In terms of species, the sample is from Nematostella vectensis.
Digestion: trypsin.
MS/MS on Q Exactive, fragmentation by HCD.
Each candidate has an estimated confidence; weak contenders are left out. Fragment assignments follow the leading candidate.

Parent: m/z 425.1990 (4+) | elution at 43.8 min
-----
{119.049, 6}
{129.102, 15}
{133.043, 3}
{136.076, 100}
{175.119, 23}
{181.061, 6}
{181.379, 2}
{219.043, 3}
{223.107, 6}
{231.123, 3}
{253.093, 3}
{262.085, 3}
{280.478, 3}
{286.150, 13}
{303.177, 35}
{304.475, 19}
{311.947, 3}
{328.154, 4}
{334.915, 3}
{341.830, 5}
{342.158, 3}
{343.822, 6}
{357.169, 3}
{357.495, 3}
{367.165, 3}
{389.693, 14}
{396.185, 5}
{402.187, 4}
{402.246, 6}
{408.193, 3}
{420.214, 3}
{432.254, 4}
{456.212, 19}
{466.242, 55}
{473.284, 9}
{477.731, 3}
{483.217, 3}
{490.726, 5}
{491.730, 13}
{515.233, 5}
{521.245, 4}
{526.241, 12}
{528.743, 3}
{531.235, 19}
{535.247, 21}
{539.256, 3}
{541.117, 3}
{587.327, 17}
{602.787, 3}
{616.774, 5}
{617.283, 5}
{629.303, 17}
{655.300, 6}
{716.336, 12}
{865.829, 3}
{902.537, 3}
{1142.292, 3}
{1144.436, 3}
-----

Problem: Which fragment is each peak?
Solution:
y1 +R	175.119
y2 +Q	303.177
y3 +Y	466.242
y4 +Y	629.303
y5 +S	716.336
b4	531.235
b7(2+) +KHD	456.212
b7(3+)	304.475
b8(2+) +A	491.730
b8(3+)	328.154
b9(2+) +S	535.247
b9(3+)	357.169
b10(2+) +Y	616.774
y2-NH3	286.150
b6-H2O(2+)	389.693
b8-NH3(2+)	483.217
b9-H2O(2+)	526.241
internal HD	253.093
immonium C(cam)	133.043
immonium Y	136.076

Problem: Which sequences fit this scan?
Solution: RVC[+57.0215]DKHDASYYQR 0.99

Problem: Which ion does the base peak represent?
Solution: The peak at m/z 136.076 is the ion immonium Y, which here means the immonium ion of tyrosine.

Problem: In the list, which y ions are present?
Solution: y1, y2, y3, y4 and y5.

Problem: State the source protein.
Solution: coproporphyrinogen oxidase (NEMVEDRAFT_v1g229388, A7S4S5), residues 169 to 181.